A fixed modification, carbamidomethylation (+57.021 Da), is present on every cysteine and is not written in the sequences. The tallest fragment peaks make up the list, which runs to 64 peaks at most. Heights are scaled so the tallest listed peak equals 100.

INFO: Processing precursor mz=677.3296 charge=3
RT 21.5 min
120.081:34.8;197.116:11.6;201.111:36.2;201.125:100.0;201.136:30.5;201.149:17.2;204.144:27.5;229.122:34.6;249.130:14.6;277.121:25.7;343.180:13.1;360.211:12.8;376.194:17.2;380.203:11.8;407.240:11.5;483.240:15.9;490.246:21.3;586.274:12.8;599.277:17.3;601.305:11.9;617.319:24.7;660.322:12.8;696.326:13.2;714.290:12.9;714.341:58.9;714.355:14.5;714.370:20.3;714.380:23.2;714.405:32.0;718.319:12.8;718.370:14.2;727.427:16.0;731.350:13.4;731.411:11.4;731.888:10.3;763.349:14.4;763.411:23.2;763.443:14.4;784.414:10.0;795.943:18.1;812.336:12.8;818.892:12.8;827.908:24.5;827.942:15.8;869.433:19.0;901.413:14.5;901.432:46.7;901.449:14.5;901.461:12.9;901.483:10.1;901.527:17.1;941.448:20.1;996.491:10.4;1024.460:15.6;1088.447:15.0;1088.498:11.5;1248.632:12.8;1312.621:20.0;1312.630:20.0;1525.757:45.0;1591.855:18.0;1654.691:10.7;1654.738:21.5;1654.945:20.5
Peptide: DLFEGRPPM(ox)EQPPCGVGK (prob. 0.90)
Calculated monoisotopic mass: 2028.9397 Da | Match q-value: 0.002 | Measured neutral mass: 2028.967 Da | Order not shown by the fragments: D1-L2, G5-R6, P7-Q11, P13-C14, G15-V16, G17-K18
Interpreted peaks: 201.125 a2, 1525.757 y14, 120.081 imm. F, 229.122 b2, 204.144 y2, 617.319 y6, 827.908 y15(2+), 1654.738 y15, 490.246 int(FEGR), 1312.621 y12, 869.433 y16-64(2+), 599.277 y11-18(2+), 376.194 b3, 714.355 y7, 901.413 y16(2+), 763.349 y14(2+), 718.370 b6, 343.180 int(EGR), 360.211 y4, 586.274 b10-17(2+), 818.892 y15-18(2+), 1248.632 y12-64

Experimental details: Conditions of this sample: run type: fraction series; organism: Homo sapiens; strain: HEK293T; material: cells; extract: TrypN digest, SCX salt gradient fractionation; fraction: SCX fraction 26. Protease used: trypsin. Spectrometer: Orbitrap Fusion Lumos.